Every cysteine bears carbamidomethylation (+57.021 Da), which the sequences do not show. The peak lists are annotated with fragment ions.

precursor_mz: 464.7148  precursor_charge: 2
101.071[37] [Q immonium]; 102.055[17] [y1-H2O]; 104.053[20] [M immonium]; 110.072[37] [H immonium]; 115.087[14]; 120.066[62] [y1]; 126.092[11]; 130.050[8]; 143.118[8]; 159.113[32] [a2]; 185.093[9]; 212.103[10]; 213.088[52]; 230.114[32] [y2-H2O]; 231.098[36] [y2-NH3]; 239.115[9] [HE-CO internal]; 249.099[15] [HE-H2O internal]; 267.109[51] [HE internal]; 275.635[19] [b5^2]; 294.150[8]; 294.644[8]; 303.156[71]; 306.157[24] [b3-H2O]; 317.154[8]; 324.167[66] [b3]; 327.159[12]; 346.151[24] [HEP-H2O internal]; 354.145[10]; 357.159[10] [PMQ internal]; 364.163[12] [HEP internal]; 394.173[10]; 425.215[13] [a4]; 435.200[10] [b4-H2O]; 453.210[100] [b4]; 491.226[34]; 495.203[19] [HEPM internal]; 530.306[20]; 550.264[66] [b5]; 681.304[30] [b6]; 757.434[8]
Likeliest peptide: SVHEPMQT - near certain
Elemental formula: C38H61N11O14S; Error: +3.3 ppm; Explained intensity: 71%; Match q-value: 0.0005; Measured neutral mass: 927.415 Da; Termini: one end was not made by the enzyme; Residues the ladder does not order: S1-H3

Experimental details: The sample under study is from Arabidopsis thaliana. Conditions of this sample: strain: T87 cell line; material: cultured cells; genotype: stably expressing 3xFLAG-10xHis-NRPE1 and GFP; extract: anti-FLAG affinity purified Pol V complex; medium: JPL3 medium. Protein digestion was performed with trypsin. Spectra were recorded on Q Exactive using HCD fragmentation.